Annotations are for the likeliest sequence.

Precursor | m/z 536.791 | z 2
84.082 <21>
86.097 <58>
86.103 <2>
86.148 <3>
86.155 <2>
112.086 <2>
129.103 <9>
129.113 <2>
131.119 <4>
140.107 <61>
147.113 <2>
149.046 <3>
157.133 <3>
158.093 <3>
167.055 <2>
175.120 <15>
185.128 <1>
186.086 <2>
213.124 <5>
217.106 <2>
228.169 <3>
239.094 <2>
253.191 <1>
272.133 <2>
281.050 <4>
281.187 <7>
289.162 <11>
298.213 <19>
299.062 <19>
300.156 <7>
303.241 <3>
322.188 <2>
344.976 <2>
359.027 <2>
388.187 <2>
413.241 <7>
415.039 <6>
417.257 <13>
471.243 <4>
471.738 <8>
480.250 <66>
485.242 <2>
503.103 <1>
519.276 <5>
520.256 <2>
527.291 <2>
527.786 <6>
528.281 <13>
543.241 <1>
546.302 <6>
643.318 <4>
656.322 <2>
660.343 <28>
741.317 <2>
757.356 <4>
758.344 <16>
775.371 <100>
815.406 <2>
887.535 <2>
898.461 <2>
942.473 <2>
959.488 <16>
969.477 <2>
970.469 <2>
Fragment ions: 175.120 y1 +R, 289.162 y2 +N, 417.257 y3 +K, 546.302 y4 +E, 660.343 y5 +N, 775.371 y6 +D, 388.187 y6++, 959.488 y7 +K(+56.03), 480.250 y7++, 298.213 b2 +LK(+56.03), 413.241 b3 +D, 656.322 b5 +NE, 898.461 b7 +KN, 158.093 y1-NH3, 272.133 y2-NH3, 643.318 y5-NH3, 757.356 y6-H2O, 758.344 y6-NH3, 942.473 y7-NH3, 471.243 y7-H2O++, 471.738 y7-NH3++, 281.187 b2-NH3, 527.786 precursor-H2O++, 528.281 precursor-NH3++, 300.156 K(+56.03)D internal, 543.241 K(+56.03)DNE internal, 84.082 imm(K-NH3), 86.097 imm(L/I), 112.086 imm(R-NH3), 129.113 imm(R)
Peptide: LK(+56.03)DNEKNR (0.90)
Mods: propionylation on K2 | Formula: C44H77N15O16 | Calculated mass: 1071.5673 Da | Bond coverage: 7 of 7 | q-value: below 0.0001 | Protein match: Spliceosome RNA helicase DDX39B (DDX39B, Q13838) | Location: 269-276 | Protein's organism: Homo sapiens | Precursor neutral mass: 1071.567 Da

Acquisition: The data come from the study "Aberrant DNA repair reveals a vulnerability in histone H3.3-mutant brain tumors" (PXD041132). The biological material was derived from Homo sapiens. Total extracts run on SDS-PAGE; histone and SNAP-H3.3 bands excised, propionylated, trypsin digested, C8 StageTip cleaned; C18 nanoLC 50-min gradient, Q Exactive HF DDA top10. Sample conditions: strain: U2OS; material: cells (histone gel bands from total extract). Proteins were subjected to digestion with trypsin. Spectra were acquired by HCD fragmentation; the instrument was Q Exactive HF.